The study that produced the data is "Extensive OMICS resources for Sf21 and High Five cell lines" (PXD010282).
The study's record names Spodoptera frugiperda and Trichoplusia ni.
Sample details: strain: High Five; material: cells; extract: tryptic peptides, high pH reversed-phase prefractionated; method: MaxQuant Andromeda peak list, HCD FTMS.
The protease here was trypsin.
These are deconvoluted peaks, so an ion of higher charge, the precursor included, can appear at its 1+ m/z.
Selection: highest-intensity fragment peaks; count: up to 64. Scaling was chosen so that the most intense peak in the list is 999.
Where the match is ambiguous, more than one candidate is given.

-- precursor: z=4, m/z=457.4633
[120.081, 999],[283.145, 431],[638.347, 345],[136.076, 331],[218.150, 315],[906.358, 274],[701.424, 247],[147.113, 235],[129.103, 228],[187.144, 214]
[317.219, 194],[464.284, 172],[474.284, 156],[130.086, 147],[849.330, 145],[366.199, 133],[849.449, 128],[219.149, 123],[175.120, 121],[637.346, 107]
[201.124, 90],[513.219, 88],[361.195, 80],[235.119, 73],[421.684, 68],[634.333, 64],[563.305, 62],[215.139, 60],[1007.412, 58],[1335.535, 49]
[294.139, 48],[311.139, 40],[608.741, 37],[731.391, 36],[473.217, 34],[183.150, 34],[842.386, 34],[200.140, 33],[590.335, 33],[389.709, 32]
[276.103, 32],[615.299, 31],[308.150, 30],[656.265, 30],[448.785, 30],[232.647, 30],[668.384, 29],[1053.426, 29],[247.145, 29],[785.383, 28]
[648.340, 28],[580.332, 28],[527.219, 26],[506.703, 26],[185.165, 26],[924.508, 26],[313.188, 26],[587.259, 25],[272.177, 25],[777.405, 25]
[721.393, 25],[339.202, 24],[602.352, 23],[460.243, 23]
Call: FYPHTHNM(+15.99)DGFFVAK [0.99]
Calculated mass: 1825.8246 Da
Mass error: -0.3 ppm
Share of listed intensity explained: 52%
Species: Trichoplusia ni
Precursor neutral mass: 1825.824 Da
Interpreted peaks:
[120.081, 999] F immonium,[283.145, 431] a2,[638.347, 345] ?,[136.076, 331] Y immonium,[218.150, 315] y2,[906.358, 274] ?,[701.424, 247] ?,[147.113, 235] y1,[129.103, 228] y1-H2O,[187.144, 214] ?
[317.219, 194] y3,[464.284, 172] y4,[474.284, 156] ?,[130.086, 147] y1-NH3,[849.330, 145] ?,[366.199, 133] ?,[849.449, 128] ?,[219.149, 123] int(FV-CO),[175.120, 121] ?,[637.346, 107] ?
[201.124, 90] y2-NH3,[513.219, 88] ?,[361.195, 80] ?,[235.119, 73] int(PH),[421.684, 68] ?,[634.333, 64] ?,[563.305, 62] ?,[215.139, 60] ?,[1007.412, 58] ?,[1335.535, 49] ?
[294.139, 48] ?,[311.139, 40] b2,[608.741, 37] b10 2+,[731.391, 36] ?,[473.217, 34] ?,[183.150, 34] ?,[842.386, 34] ?,[200.140, 33] y2-H2O,[590.335, 33] ?,[389.709, 32] ?
[276.103, 32] ?,[615.299, 31] ?,[308.150, 30] ?,[656.265, 30] ?,[448.785, 30] ?,[232.647, 30] y4 2+,[668.384, 29] y6,[1053.426, 29] ?,[247.145, 29] int(FV),[785.383, 28] ?
[648.340, 28] ?,[580.332, 28] ?,[527.219, 26] ?,[506.703, 26] ?,[185.165, 26] ?,[924.508, 26] ?,[313.188, 26] ?,[587.259, 25] ?,[272.177, 25] ?,[777.405, 25] ?
[721.393, 25] ?,[339.202, 24] ?,[602.352, 23] ?,[460.243, 23] ?